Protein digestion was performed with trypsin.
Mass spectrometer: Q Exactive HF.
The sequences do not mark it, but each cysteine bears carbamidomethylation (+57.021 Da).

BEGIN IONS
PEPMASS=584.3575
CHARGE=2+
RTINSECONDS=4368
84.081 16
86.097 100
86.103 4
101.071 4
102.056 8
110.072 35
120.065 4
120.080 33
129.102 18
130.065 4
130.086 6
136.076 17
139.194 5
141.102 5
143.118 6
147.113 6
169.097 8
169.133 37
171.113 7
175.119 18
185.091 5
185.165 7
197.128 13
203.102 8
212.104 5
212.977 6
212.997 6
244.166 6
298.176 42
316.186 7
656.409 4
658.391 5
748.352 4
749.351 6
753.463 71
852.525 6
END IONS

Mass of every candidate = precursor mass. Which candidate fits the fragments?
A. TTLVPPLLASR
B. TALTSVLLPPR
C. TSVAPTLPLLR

TTLVPPLLASR (A).

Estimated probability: 99%
Annotation: 86.097 immonium L/I; 169.133 internal VP-CO; 175.119 y1; 185.091 b2-H2O; 197.128 internal VP; 203.102 b2; 298.176 b3-H2O; 316.186 b3; 656.409 y6; 753.463 y7; 852.525 y8